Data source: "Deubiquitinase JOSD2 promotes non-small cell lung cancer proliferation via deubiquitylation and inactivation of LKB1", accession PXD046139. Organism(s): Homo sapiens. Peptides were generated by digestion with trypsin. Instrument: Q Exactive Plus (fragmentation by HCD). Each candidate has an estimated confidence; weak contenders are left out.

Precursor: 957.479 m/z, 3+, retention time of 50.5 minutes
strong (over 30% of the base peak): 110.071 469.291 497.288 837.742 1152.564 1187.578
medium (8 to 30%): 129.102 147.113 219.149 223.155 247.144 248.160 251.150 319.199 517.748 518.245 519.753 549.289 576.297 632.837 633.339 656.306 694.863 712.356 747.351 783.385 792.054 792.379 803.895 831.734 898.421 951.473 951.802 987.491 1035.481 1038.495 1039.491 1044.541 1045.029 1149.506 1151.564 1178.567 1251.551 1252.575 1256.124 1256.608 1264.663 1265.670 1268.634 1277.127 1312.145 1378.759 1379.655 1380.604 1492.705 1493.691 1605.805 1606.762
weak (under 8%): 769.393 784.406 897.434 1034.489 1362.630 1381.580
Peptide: FVIHPESNNLIIIETDHN[Deamidated]AYTEATK (65%)
Peak assignments: y21²⁺ (1187.578), Imm-H (110.071), b4 (497.288), a4 (469.291), y22³⁺ (837.742), b20-H2O²⁺ (1152.564), y14 (1606.762), y7 (783.385), parent-NH3³⁺ (951.802), b10 (1151.564), b2 (247.144), y1 (147.113), y12 (1380.604), internal-IH (251.150), y8 (898.421), b9 13C (1039.491), y2 (248.160), internal-IH-CO (223.155), y13 (1493.691), y9 (1035.481), b9 (1038.495), y9²⁺ (518.245), b10²⁺ (576.297), y11 (1251.551), y6 (712.356), y1-H2O (129.102), y3 (319.199), b23²⁺ (1312.145), y14²⁺ (803.895), y21-H2O²⁺ (1178.567), a2 (219.149), y13²⁺ (747.351), y22²⁺ (1256.124), b18²⁺ (1044.541), b9²⁺ (519.753), b11 (1264.663), parent-H2O³⁺ (951.473), b11²⁺ 13C (633.339), y5 (549.289), b11²⁺ (632.837)